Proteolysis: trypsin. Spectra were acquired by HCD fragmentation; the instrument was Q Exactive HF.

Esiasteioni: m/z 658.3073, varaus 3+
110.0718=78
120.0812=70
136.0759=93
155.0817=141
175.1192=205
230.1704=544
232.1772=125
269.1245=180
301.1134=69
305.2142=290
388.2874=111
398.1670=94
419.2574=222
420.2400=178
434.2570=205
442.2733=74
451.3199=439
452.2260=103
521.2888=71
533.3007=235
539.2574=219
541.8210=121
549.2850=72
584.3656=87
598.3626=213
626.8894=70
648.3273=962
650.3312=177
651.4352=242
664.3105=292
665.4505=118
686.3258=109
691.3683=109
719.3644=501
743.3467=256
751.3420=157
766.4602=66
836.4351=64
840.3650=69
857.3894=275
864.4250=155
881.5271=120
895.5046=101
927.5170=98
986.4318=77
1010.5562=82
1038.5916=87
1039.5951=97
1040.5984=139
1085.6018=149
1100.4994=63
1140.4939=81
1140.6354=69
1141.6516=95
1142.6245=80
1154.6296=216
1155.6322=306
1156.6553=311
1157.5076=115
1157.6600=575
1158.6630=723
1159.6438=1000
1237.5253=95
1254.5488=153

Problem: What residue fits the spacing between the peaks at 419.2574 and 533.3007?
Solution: The residue mass of asparagine (N) is 114.0429, which matches the gap of 114.0433.

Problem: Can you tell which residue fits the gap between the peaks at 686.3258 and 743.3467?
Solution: A difference of 57.0209 is observed; it matches glycine (G), residue mass 57.0215.

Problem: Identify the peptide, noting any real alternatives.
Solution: (tmtpro)-NNDAPGNENGFSGGYR, secure

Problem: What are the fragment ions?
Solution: 648.3273 [b3]; 719.3644 [b4]; 305.2142 [whole tag]; 857.3894 [y8]; 743.3467 [y7]; 533.3007 [b2]; 419.2574 [b1]; 539.2574 [y5]; 175.1192 [y1]; 269.1245 [int PGN]; 1254.5488 [y12]; 1157.5076 [y11]; 686.3258 [y6]; 691.3683 [a4]; 452.2260 [y4]; 1237.5253 [y12-NH3]; 398.1670 [int NDAP]; 136.0759 [immonium Y]; 986.4318 [y9]; 120.0812 [immonium F]; 301.1134 [int NDA]; 840.3650 [y8-NH3]

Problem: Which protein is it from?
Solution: RGG repeats nuclear RNA binding protein C (RGGC, Q9LVT8), residues 89 to 104.

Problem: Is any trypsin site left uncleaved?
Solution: There are none.

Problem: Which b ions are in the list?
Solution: b1, b2, b3 and b4.

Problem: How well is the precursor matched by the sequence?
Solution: That is an error of +0.3 ppm, since the calculated m/z is 658.3071.